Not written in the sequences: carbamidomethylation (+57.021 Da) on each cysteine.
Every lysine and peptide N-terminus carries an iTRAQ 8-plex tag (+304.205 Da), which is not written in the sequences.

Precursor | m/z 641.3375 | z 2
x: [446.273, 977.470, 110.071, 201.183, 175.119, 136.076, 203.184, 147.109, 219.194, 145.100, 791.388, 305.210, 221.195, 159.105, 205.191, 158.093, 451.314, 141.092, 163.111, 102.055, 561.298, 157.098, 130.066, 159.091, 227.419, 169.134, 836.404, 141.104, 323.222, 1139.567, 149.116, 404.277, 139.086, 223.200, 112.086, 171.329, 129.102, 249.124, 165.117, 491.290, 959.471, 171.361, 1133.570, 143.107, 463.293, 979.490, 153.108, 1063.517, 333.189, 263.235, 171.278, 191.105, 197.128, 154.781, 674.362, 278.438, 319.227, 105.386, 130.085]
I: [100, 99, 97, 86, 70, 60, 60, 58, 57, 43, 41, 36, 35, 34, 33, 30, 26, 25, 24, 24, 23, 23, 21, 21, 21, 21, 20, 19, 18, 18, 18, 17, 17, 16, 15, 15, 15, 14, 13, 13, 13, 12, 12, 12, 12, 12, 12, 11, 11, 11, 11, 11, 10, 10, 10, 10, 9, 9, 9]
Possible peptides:
#1 WTEDLGTR | confident
Modified residues: only the fixed ones
Molecular formula: C49[13C]7H88N15[15N]O18
Theoretical neutral mass: 1280.6668 Da
Precursor mass error: -4.9 ppm
Explained intensity: 26%
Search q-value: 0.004
Precursor neutral mass: 1280.660 Da
Order taken from the database: T2-E3, G6-T7
Fragment annotation: 446.27: y4; 175.12: y1; 791.39: y7; 305.21: tag ion; 158.09: y1-NH3; 102.06: imm(E); 561.30: y5; 159.09: imm(W); 836.40: b4; 112.09: imm(R-NH3); 491.29: b1; 463.29: a1; 333.19: y3

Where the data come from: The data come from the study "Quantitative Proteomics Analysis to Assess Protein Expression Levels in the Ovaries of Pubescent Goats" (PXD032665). The sample was obtained from Capra hircus. Sample details: strain: Anhui white goat; material: ovary; itraq mix: prepubertal and pubertal ovaries. Peptides were generated by digestion with trypsin. The spectra were recorded on Q Exactive HF.